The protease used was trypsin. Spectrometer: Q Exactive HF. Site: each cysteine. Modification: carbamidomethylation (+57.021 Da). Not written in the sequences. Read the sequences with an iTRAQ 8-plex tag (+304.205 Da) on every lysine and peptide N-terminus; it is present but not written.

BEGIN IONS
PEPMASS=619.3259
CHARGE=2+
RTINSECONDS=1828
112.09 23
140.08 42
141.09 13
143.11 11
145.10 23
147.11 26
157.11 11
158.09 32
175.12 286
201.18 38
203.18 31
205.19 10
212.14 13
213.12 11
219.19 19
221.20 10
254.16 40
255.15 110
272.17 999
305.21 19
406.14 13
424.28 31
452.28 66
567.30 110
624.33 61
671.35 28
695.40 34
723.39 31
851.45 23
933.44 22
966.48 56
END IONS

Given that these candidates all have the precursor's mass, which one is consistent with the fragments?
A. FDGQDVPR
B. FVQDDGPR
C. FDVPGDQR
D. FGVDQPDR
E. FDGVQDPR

Answer: E
Matching the b and y ions to the spectrum gives 7 for A, 4 for B, 4 for C, 4 for D and 9 for E.

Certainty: 0.99
Annotated peaks:
* 175.12 = y1
* 272.17 = y2
* 671.35 = y6
* 452.28 = b1
* 567.30 = b2
* 624.33 = b3
* 723.39 = b4
* 851.45 = b5
* 966.48 = b6
* 158.09 = y1-NH3
* 254.16 = y2-H2O
* 255.15 = y2-NH3
* 424.28 = a1
* 695.40 = a4
* 112.09 = imm R-NH3
* 305.21 = tag ion